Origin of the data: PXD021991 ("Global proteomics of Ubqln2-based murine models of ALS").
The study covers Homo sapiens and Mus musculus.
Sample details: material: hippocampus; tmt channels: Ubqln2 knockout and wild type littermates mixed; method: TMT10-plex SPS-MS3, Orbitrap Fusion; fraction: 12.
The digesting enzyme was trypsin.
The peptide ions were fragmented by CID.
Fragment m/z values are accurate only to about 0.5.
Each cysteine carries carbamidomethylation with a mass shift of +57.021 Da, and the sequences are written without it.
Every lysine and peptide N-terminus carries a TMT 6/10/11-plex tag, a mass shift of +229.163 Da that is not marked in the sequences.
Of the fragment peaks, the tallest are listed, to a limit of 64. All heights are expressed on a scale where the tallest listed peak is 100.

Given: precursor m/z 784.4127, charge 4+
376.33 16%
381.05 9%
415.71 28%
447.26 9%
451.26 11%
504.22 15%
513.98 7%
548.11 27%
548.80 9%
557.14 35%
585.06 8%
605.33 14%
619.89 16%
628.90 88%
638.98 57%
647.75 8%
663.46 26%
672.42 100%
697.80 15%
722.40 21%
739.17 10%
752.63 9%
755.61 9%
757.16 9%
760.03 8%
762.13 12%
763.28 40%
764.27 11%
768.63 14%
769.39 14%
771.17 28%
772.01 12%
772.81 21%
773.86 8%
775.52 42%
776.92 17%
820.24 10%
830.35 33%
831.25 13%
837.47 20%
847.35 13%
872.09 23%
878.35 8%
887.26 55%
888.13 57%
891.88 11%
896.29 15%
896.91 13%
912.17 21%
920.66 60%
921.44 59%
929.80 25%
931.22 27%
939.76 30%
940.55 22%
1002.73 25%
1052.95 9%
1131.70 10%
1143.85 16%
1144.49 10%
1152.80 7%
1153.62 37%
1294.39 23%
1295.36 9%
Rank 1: GELETLGTTYPAETVSPGSNAPQTGAK
How sure: 99%
Alternatives: none close
Mods: only the fixed ones; Formula: C130[13C]8H222N32[15N]2O48; Mass error: +1.0 ppm; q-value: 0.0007; Organism: Mus musculus
Identified fragments: 415.71 [y(6)++], 447.26 [y(2)], 451.26 [y(7)++], 504.22 [y(3)], 605.33 [y(4)], 628.90 [y(11)++], 672.42 [y(12)++], 830.35 [y(6)], 831.25 [y(6) isotope], 887.26 [b(15)-H2O++], 896.29 [b(15)++], 920.66 [y(17)++], 939.76 [b(16)++], 1002.73 [y(18)++], 1052.95 [y(19)++], 1152.80 [b(21)++]